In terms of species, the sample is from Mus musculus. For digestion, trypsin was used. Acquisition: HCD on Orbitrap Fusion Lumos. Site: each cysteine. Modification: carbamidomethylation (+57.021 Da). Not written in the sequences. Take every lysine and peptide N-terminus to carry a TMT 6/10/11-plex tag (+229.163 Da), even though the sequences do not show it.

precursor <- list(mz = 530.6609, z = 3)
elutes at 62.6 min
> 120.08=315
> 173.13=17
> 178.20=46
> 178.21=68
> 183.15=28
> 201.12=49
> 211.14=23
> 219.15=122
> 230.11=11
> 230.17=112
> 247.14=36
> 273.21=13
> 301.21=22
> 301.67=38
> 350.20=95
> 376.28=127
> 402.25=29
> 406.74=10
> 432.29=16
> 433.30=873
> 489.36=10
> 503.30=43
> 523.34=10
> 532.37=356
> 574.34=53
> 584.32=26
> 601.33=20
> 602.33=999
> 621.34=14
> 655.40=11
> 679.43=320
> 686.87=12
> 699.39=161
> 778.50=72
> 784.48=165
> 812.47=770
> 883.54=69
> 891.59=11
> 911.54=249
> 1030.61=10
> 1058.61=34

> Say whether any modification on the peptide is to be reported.
The answer is no.

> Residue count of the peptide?
A total of 11 residues.

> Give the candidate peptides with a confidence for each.
ATEAPLVFVGK [99%]

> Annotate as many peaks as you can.
| m/z | ion |
|---|---|
| 602.33 | b4+ |
| 433.30 | y2+ |
| 812.47 | b6+ |
| 532.37 | y3+ |
| 679.43 | y4+ |
| 120.08 | F immonium |
| 911.54 | b7+ |
| 784.48 | a6+ |
| 699.39 | b5+ |
| 376.28 | y1+ |
| 219.15 | int. VF-CO |
| 230.17 | whole tag |
| 778.50 | y5+ |
| 883.54 | a7+ |
| 574.34 | a4+ |
| 503.30 | a3+ |
| 247.14 | int. VF |
| 1058.61 | b8+ |
| 402.25 | b2+ |
| 183.15 | int. PL-CO |
| 584.32 | b4-H2O+ |
| 211.14 | int. PL |
| 301.21 | b1+ |
| 273.21 | a1+ |
| 891.59 | y6+ |
| 1030.61 | a8+ |

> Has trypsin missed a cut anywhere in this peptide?
Missed cleavages: none.

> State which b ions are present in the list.
b1, b2, b4, b5, b6, b7 and b8.

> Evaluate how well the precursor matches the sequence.
Calculated m/z 530.6604 implies an error of +0.9 ppm.

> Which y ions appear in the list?
y1, y2, y3, y4, y5 and y6.